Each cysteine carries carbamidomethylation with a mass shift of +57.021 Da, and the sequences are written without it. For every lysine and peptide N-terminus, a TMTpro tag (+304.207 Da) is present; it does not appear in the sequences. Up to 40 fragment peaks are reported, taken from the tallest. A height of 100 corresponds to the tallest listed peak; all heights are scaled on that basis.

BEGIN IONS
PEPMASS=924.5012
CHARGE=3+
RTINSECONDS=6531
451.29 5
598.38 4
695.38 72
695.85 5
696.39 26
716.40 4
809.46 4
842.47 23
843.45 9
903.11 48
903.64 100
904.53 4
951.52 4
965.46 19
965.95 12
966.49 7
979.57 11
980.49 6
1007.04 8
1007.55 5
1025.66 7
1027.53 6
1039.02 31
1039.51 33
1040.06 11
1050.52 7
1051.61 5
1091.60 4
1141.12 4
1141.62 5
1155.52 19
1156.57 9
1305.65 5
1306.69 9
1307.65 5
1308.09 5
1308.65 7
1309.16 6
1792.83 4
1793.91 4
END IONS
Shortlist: {"WFM[+15.9949]LEQPEIQVAHFPFK": "secure"}
Mass error: +0.6 ppm | Backbone bonds with an ion: 10 of 16 | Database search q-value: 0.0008 | Measured neutral mass: 2770.482 Da
Annotated peaks: 451.29 [y1], 598.38 [y2], 695.38 [y3], 695.85 [y9^2], 809.46 [y11^2], 842.47 [y4], 843.45 [y4 iso1], 965.46 [b13^2], 979.57 [y5], 980.49 [y5 iso1], 1027.53 [b5], 1039.51 [b14^2], 1050.52 [y6], 1051.61 [y6 iso1], 1141.12 [y16^2], 1155.52 [b6], 1156.57 [b6 iso1], 1792.83 [b12], 1793.91 [b12 iso1]

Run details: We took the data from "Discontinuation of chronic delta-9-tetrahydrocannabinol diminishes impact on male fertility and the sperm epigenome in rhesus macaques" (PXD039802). Source organism: Macaca mulatta. Sample conditions: run type: fraction series; material: seminal fluid; mixed conditions: pre-THC, moderate THC, heavy THC and post-discontinuation samples plus pooled reference. Digested with trypsin. Spectrometer: Orbitrap Fusion. Fragment masses are of low resolution, good to about 0.5 m/z.